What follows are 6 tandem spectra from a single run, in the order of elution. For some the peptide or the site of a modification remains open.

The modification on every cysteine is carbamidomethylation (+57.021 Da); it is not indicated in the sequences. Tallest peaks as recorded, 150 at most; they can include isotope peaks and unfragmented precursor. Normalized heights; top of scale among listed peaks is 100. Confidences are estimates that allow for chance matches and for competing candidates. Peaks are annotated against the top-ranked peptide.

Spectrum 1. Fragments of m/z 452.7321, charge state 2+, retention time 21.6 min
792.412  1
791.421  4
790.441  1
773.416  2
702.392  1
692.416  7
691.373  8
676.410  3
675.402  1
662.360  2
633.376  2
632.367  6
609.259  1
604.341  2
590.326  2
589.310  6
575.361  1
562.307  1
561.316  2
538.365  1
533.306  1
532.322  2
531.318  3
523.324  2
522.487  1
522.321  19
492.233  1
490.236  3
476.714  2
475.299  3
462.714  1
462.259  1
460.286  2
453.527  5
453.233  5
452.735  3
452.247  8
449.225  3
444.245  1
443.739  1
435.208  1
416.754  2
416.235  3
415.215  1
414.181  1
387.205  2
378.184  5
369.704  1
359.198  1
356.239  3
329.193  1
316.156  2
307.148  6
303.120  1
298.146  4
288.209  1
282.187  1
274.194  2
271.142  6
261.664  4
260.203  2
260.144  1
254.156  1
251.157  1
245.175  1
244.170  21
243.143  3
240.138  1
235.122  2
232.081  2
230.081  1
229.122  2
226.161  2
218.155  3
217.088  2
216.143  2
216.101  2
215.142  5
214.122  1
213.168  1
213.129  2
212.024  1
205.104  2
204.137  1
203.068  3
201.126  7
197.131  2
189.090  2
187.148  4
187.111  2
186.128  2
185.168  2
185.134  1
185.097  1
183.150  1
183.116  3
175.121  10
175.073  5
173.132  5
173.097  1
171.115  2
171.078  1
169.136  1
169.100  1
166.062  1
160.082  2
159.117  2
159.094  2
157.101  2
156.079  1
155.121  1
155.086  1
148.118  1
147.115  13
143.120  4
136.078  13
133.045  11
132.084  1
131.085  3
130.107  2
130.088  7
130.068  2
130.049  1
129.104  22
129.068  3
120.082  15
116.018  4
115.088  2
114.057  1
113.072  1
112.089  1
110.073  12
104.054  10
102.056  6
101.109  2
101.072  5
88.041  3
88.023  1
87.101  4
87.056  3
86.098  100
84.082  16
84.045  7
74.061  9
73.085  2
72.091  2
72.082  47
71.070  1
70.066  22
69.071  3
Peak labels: y1 +K (147.115), y2 +P (244.170), y3 +D (359.198), y4 +M (490.236), y5 +V (589.310), y6 +I (702.392), b2 +DS (203.068), b3 +I (316.156), y1-H2O (129.104), y1-NH3 (130.088), b3-H2O (298.146), a1 (88.041), a2 (175.073), precursor^2+ (452.735), int SI-CO (173.132), int SI-H2O (183.116), int SI (201.126), imm(P) (70.066), imm(V) (72.082), imm(K-NH3) (84.082), imm(L/I) (86.098), imm(K) (101.109), imm(M) (104.054), imm(P) M+1 (71.070), imm(V) M+1 (73.085), imm(L/I) M+1 (87.101), y1 M+1 (148.118), y2 M+1 (245.175)
Peptide call: DSIVMDPK
Reliability: 50%

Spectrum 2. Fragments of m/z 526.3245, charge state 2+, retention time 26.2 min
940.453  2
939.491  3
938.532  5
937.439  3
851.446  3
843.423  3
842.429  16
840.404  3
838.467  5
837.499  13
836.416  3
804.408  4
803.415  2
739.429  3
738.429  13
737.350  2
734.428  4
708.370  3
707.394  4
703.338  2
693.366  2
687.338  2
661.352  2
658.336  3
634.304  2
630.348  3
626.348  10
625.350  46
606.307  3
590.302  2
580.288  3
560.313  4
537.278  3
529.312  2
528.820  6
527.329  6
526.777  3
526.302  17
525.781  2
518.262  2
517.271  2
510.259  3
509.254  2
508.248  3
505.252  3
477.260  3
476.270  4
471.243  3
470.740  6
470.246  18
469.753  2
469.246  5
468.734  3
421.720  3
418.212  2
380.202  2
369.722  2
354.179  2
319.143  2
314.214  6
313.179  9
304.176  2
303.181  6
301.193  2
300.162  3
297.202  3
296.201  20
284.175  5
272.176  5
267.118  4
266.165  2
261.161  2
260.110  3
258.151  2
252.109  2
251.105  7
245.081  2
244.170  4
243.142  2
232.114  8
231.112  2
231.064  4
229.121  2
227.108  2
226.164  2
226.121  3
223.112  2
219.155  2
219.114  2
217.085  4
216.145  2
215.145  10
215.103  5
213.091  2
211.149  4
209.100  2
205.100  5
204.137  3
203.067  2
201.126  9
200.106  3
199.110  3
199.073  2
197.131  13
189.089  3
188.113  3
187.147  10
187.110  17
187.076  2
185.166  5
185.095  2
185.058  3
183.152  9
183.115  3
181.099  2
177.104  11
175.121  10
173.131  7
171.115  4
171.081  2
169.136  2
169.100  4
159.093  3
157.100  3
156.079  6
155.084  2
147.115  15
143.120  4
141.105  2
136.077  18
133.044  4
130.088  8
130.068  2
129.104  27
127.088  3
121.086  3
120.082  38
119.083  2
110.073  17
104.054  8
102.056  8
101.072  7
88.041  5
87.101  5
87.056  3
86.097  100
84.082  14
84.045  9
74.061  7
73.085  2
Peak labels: y1 +R (175.121), y2 +P (272.176), y5 +PQQ (625.350), y5^2+ (313.179), y6 +L (738.429), y6^2+ (369.722), y7 +V (837.499), b2 +IT (215.145), b3 +V (314.214), b2-H2O (197.131), b3-H2O (296.201), a2 (187.147), imm(T) (74.061), imm(Q-NH3) (84.045), imm(L/I) (86.097), imm(Q) (101.072), imm(L/I) M+1 (87.101), b3-H2O M+1 (297.202), y5 M+1 (626.348), y6 M+1 (739.429)
Peptide call: ITVLPQQPR
Reliability: 99%
Elemental formula: C47H82N14O13 | Protein: Tyrosine-protein kinase receptor UFO (AXL, P30530)

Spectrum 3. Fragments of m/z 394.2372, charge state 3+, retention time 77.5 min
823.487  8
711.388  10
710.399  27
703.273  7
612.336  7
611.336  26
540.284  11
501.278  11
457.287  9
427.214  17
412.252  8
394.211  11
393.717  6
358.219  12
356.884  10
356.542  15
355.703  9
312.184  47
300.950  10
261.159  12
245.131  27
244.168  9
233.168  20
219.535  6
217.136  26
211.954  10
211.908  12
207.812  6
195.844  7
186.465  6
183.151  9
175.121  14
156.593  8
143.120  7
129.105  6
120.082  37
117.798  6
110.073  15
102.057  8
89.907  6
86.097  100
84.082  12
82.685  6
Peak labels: y1 +R (175.121), y2 +H (312.184), y2^2+ (156.593), y3 +D (427.214), y4 +L (540.284), y5 +A (611.336), y6 +V (710.399), y6^2+ (355.703), y7 +L (823.487), y7^2+ (412.252), y9^3+ +PF (356.542), b3 +LPF (358.219), a2 (183.151), int PF-CO (217.136), int PF (245.131), int PFLV (457.287), imm(L/I) (86.097), imm(H) (110.073), imm(F) (120.082), y5 M+1 (612.336)
Peptide call: LPFLVALDHR
Reliability: 99%
Elemental formula: C56H89N15O13 | Protein: Diacylglycerol lipase-beta (DAGLB, Q8NCG7)

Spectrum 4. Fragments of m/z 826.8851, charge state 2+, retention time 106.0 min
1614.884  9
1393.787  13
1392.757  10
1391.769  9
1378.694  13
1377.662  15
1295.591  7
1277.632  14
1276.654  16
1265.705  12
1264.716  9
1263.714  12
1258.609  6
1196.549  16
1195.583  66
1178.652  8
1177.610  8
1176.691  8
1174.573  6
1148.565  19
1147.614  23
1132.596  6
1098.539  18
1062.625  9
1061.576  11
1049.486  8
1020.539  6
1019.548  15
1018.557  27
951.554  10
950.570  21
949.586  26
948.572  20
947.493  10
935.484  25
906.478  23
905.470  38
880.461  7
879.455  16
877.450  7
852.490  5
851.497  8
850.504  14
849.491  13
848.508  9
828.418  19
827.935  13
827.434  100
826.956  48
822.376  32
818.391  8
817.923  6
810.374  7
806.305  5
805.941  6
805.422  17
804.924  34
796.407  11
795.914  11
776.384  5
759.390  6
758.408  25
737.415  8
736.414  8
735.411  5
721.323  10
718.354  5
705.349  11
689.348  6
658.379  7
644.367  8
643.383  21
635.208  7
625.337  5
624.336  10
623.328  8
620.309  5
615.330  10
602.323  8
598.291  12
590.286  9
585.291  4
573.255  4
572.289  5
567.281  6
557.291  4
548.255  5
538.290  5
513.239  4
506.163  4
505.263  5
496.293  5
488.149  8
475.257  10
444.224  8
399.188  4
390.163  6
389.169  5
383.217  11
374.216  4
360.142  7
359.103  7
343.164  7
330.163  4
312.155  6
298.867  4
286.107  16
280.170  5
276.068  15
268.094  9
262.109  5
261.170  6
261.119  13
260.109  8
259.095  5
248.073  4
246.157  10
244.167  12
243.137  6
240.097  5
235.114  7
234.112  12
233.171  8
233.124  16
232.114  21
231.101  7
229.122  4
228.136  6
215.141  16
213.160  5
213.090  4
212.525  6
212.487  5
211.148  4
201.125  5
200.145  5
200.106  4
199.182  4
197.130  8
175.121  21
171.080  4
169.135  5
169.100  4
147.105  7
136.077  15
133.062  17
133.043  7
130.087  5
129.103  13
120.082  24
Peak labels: y1 +R (175.121), y2 +A (246.157), y3 +H (383.217), y5 +FL (643.383), y6 +D (758.408), y7 +F (905.470), y8 +L (1018.557), y9 +E (1147.614), y10 +E (1276.654), y11 +T (1377.662), y11^2+ (689.348), b2 +DC (276.068), b4 +TE (506.163), b5 +E (635.208), y7-H2O^2+ (444.224), y10-H2O (1258.609), b3-H2O (359.103), b4-H2O (488.149), a2 (248.073), imm(F) (120.082), imm(C(cam)) (133.043), y7 M+1 (906.478)
Peptide call: DCTEELFDFLHAR
Reliability: 99%
Elemental formula: C72H105N19O24S | Protein: Cytochrome b-c1 complex subunit 6, mitochondrial (UQCRH, P07919)

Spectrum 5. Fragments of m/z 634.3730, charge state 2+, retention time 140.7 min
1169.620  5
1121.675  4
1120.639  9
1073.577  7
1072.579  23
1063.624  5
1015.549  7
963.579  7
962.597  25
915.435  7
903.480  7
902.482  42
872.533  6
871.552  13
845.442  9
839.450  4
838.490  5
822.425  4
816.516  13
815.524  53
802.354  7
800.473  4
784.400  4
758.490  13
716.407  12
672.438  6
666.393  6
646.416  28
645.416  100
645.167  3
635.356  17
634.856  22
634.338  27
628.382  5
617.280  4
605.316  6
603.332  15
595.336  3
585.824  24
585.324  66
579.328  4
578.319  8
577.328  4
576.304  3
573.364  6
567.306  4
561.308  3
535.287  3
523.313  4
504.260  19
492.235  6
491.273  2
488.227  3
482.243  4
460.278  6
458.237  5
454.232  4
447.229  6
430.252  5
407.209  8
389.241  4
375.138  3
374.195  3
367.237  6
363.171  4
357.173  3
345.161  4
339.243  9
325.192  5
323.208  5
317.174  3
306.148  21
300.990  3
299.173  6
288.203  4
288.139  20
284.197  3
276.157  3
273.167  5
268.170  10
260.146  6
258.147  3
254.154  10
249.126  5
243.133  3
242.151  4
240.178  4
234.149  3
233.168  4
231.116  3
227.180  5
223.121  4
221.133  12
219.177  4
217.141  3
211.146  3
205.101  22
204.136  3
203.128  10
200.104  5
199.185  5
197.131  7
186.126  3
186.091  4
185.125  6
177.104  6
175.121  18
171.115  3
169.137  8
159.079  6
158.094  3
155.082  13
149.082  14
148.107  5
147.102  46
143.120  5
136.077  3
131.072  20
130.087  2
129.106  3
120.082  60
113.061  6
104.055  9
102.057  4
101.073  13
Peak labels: y1 +R (175.121), y2 +L (288.203), y5 +PFL (645.416), y5^2+ (323.208), y6 +I (758.490), y7 +G (815.524), y8 +F (962.597), y9 +T (1063.624), y10 +G (1120.639), b2 +FG (205.101), b3 +T (306.148), y1-NH3 (158.094), y5-NH3 (628.382), y9-H2O^2+ (523.313), b3-H2O (288.139), b5-H2O (492.235), b6-H2O (605.316), a2 (177.104), int GIP (268.170), int GTFG (363.171), imm(F) (120.082), y5 M+1 (646.416)
Peptide call: FGTFGIPFLLR
Reliability: 99%
Elemental formula: C64H94N14O13 | Protein: Ubiquitin carboxyl-terminal hydrolase 7 (USP7, Q93009)

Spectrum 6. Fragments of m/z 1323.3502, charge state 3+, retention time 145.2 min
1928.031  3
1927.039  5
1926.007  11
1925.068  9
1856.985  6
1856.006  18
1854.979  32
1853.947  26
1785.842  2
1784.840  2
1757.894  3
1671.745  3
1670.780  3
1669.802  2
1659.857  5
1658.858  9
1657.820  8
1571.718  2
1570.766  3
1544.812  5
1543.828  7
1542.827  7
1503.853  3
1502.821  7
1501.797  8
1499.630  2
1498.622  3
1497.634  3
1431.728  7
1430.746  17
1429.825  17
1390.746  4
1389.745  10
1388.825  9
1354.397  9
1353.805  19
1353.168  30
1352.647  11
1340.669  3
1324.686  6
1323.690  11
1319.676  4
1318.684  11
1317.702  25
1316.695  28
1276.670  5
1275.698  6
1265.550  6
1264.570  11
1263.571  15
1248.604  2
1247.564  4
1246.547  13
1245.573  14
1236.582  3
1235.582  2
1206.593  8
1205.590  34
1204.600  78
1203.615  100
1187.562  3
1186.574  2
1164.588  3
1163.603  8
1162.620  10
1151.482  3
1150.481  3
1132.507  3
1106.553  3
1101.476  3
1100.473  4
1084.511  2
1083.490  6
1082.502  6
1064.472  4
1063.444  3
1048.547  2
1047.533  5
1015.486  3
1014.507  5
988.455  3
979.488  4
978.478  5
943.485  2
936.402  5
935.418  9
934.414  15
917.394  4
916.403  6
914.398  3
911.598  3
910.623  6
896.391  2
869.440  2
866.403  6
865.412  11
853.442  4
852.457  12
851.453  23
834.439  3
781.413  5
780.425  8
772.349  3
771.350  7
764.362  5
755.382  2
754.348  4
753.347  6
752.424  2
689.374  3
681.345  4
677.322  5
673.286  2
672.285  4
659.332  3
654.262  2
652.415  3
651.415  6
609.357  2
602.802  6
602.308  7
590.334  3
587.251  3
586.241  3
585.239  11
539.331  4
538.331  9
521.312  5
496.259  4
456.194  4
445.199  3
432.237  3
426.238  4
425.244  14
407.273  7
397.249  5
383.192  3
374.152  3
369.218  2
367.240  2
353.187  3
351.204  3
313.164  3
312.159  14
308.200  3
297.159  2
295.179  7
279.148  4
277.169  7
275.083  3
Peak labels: no assignments
Peptide call: unassigned

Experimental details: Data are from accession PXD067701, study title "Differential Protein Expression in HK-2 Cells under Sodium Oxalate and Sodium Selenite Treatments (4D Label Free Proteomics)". The sample material stems from Homo sapiens. Sample conditions: strain: HK-2; material: cells. Protein digestion was performed with trypsin. The measurements used Q Exactive as the mass spectrometer and HCD for fragmentation.